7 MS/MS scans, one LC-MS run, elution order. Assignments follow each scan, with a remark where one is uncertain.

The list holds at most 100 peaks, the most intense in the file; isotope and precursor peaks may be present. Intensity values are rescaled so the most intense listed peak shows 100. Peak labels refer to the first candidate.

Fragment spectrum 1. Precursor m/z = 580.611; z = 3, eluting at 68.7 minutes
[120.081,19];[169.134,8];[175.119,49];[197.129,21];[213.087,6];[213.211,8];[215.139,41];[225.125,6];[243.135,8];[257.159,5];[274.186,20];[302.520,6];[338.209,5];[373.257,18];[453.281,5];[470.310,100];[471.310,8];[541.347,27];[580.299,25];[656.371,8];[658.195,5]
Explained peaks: nothing assigned
Sequences that fit: not identified

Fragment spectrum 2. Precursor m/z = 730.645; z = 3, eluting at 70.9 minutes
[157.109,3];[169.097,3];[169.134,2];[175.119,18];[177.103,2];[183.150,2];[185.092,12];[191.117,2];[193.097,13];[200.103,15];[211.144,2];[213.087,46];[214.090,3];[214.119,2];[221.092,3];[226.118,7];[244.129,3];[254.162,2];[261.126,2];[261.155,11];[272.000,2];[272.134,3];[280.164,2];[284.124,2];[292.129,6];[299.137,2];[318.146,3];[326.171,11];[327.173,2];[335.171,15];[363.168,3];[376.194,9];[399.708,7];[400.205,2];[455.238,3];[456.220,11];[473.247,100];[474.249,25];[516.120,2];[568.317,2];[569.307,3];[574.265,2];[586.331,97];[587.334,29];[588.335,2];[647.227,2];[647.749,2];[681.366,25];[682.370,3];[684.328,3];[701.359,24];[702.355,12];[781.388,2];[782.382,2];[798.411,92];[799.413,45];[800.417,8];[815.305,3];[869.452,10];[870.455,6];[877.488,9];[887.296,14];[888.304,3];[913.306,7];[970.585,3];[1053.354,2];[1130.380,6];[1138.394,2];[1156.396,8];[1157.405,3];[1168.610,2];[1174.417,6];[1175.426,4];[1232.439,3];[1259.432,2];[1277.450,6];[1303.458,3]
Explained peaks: nothing assigned
Sequences that fit: unknown

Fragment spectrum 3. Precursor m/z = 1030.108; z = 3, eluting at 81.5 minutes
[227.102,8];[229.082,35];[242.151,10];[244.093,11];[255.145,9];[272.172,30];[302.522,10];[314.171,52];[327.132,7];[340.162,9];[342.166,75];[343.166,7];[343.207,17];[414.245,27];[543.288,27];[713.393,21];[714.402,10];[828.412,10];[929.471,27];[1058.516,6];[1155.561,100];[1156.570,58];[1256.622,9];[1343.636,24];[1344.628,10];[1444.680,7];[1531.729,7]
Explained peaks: nothing assigned
Sequences that fit: unidentified

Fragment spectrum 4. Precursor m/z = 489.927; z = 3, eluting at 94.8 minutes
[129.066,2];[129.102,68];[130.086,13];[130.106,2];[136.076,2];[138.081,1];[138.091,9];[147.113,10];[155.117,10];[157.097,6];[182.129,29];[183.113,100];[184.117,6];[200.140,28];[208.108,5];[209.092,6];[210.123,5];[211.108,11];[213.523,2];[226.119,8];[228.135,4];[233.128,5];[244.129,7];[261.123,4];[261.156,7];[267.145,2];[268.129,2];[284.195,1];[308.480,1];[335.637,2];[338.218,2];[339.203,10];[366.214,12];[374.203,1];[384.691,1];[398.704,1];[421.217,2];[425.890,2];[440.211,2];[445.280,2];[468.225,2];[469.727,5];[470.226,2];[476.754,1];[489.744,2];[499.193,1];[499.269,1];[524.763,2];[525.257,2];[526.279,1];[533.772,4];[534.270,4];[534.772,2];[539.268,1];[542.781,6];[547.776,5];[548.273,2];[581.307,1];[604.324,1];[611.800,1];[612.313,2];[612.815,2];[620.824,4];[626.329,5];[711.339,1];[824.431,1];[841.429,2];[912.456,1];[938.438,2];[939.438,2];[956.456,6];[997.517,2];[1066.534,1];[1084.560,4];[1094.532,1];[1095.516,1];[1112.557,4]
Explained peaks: nothing assigned
Sequences that fit: no peptide assigned

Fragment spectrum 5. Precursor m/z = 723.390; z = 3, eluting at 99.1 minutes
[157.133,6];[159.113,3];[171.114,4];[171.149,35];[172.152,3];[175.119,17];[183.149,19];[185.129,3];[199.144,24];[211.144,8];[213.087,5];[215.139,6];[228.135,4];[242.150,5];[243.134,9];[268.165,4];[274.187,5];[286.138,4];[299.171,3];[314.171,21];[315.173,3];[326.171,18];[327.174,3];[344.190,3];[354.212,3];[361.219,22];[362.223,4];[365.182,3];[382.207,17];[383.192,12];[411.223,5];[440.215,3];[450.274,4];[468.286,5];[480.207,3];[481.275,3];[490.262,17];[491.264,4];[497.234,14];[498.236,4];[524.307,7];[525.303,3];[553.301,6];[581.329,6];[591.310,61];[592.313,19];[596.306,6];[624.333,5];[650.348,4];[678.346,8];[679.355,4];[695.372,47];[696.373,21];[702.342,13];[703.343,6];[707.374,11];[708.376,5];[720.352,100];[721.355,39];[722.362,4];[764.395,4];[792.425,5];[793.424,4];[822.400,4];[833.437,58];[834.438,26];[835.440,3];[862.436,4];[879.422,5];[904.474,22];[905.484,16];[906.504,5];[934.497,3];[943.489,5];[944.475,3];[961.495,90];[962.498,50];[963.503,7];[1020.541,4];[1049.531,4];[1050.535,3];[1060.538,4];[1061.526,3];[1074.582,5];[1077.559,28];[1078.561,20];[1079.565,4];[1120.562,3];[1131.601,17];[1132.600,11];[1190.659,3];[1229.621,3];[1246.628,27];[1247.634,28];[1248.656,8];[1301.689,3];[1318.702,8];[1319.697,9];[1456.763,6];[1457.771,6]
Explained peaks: nothing assigned
Sequences that fit: unidentified

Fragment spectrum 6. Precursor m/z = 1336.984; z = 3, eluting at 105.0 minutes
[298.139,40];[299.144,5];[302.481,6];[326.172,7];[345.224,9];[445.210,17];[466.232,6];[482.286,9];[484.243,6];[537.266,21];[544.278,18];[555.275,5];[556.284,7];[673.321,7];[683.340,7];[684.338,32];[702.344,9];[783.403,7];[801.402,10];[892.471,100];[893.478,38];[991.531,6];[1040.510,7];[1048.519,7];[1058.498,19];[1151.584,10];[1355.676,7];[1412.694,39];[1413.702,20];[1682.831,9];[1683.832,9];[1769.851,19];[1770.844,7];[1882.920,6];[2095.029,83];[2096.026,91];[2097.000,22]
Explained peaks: nothing assigned
Sequences that fit: no peptide assigned

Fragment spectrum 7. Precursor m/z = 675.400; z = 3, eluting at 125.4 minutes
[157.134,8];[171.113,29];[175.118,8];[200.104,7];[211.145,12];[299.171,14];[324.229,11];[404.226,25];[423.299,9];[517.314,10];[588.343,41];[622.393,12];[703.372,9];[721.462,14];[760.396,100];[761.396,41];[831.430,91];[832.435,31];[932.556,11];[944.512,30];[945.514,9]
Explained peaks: nothing assigned
Sequences that fit: unknown

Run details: The sample was taken from Microbacterium sp. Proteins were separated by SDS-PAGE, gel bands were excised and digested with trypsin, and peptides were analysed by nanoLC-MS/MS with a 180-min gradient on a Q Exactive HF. The sample: strain: HG3. enzyme=trypsin. The instrument used was Q Exactive HF.